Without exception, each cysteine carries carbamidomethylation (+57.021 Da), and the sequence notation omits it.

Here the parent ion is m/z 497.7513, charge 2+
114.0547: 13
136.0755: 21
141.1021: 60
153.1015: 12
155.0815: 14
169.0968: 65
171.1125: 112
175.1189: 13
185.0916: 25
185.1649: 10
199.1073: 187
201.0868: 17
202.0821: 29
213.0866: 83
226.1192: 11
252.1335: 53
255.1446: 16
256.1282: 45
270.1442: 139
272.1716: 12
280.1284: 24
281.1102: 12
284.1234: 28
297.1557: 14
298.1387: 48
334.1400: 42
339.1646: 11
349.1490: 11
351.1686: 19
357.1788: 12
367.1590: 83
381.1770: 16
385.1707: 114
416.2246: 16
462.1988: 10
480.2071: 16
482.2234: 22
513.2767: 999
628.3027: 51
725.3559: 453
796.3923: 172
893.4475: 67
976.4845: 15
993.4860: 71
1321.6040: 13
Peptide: TPAPDPGSPR, very high, 99%
Mods: none | Backbone bonds with an ion: 8 of 9 | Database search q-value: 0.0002 | Neutral mass: 993.488 Da
Peak identities:
513.2767	y5
725.3559	y7
199.1073	b2
796.3923	y8
270.1442	b3
171.1125	a2
367.1590	PDPG internal
213.0866	PD internal
893.4475	y9
169.0968	PA internal
141.1021	PA-CO internal
252.1335	b3-H2O
628.3027	y6
284.1234	APD internal
185.0916	SP internal
482.2234	b5
381.1770	PAPD internal
255.1446	y2-NH3
416.2246	y4
155.0815	PG internal
175.1189	y1
272.1716	y2
339.1646	PGSP internal

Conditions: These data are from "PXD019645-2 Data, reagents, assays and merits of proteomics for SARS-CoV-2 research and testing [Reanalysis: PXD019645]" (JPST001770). Cell line proteomes, deep-scale with peptide fractionation; LC-MS/MS on an Orbitrap Fusion Lumos; reanalysed with MaxQuant. Digestion of the proteins employed trypsin. Recorded on Orbitrap Fusion Lumos.